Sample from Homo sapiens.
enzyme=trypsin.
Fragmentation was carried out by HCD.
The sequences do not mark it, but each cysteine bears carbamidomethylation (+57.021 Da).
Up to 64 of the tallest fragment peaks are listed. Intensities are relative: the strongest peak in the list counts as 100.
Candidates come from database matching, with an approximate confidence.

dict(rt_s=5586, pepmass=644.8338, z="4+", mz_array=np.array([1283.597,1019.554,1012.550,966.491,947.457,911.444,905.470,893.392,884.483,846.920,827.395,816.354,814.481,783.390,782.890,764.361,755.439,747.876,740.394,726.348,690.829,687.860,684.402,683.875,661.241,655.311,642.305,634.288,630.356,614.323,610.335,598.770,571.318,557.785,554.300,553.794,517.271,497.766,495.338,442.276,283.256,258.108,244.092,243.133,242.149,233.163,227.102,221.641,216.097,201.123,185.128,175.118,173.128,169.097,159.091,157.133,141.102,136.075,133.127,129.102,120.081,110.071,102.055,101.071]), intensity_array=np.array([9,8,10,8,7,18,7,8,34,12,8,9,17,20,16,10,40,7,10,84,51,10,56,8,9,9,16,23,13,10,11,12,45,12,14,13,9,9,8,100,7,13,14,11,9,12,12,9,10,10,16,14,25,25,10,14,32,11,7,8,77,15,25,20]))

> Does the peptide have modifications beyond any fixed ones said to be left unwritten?
No modification to report.

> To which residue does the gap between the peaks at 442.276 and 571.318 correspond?
The two peaks differ by 129.042; this matches glutamate (E), residue mass 129.043.

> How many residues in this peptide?
A total of 24 residues.

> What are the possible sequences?
APPGGCEERELALALQEALEPAVR [0.99]

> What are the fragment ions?
101.071 (immonium Q), 102.055 (immonium E), 141.102 (a2), 157.133 (int LA-CO), 169.097 (b2), 175.118 (y1), 185.128 (int LA), 221.641 (y4++), 227.102 (int EP), 242.149 (int LQ), 243.133 (int EL), 258.108 (int QE), 442.276 (y4), 497.766 (y9-H2O++), 571.318 (y5), 598.770 (b11++), 634.288 (b12++), 684.402 (y6), 690.829 (b13++), 726.348 (b14++), 755.439 (y7), 782.890 (b15++), 783.390 (b15++ 13C), 846.920 (b16++), 884.483 (y8), 911.444 (b17++)

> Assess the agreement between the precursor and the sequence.
Calculation gives m/z 644.8339, hence an error of -0.1 ppm.

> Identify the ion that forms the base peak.
m/z 442.276 is y4: the last 4 residues (PAVR), charge 1+.